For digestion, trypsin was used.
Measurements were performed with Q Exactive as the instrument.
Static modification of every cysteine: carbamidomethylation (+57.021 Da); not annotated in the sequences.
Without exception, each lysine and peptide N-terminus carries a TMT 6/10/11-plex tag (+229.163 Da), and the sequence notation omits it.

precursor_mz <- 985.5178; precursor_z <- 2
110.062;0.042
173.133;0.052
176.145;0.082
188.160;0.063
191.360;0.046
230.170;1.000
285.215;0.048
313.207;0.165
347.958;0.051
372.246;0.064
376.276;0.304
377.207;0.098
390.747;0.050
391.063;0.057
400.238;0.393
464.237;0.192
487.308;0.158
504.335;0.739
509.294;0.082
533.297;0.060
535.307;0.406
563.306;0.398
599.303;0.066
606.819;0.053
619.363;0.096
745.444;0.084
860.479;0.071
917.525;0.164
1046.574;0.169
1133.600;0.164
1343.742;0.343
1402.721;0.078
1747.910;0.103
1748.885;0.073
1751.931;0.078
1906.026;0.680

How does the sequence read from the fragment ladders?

At charge 2+, a precursor m/z of 985.5178 gives a neutral mass of 1969.021 Da.

y series, reading in from the C-terminus, initial value water plus a proton (19.018):
y1 376.276: +357.258 = K(+229.16)
y2 504.335: +128.059 = Q
y3 619.363: +115.028 = D
y? 917.525: +298.162 = unidentified residues
y? 1046.574: +129.049 = E
y? 1133.600: +87.026 = S
y? 1343.742: +210.142 = perhaps L/I + P (order unknown)
From the last y ion to the whole peptide (MH+): 626.29 = unidentified residues

Take a proton (1.007) as the start and read the b series from the N-terminus:
b1 377.207: +376.200 = M(+15.99) with the terminal +229.16
b2 464.237: +87.030 = S

Between the cleavages of b 464.237 and y 1343.742, by the precursor mass: 163.06 = Y

The steps fix M[Oxidation]SY{210.142}SE{298.162}DQK, where a mass stands for residues that they leave open.

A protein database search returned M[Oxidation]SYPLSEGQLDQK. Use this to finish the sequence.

210.142 Da is PL, whose residues add up to 210.137.
298.162 Da is GQL, whose residues add up to 298.164.
The peptide's calculated mass is 1969.023 Da.

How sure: 0.99
Fragment ions: y1 +K (376.276), y2 +Q (504.335), y3 +D (619.363), y6 +GQL (917.525), y7 +E (1046.574), y8 +S (1133.600), y10 +PL (1343.742), b1 +M[Oxidation] (377.207), b2 +S (464.237), y2-NH3 (487.308), b2-CH4SO (400.238), b3-CH4SO (563.306), a3 (599.303), whole tag (230.170)